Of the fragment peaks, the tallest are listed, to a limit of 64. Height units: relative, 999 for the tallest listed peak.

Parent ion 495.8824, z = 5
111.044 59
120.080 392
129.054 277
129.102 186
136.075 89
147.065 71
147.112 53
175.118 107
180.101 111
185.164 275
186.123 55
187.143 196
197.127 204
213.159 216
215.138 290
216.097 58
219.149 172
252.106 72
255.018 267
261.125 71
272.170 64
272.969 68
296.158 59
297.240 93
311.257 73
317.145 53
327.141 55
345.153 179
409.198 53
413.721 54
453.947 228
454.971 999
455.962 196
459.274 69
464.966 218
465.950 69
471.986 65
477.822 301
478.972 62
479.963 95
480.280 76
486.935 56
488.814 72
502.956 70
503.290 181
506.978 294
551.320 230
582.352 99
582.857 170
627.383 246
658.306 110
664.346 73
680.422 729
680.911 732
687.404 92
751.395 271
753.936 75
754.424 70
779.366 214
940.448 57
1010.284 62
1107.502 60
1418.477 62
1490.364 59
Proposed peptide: SQTVQNVVLM(+15.99)PVSTPKPPKRPR
Confidence: strong
Elemental formula: C108H187N33O31S; Matched intensity: 16%; Protein's organism: Homo sapiens; Order not fixed by the main ion series: S1-Q2, Q5-N6, V7-L9, P11-V12, S13-R20
Explained peaks: 680.422 y12^2+, 453.947 y12^3+, 658.306 b6, 175.118 y1, 582.352 y10^2+, 687.404 y18^3+, 753.936 y13^2+, 502.956 y13^3+, 272.170 y2, 216.097 b2, 317.145 b3

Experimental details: The sample was obtained from Homo sapiens. The peptides come from proteins digested with trypsin. Fragmentation by HCD.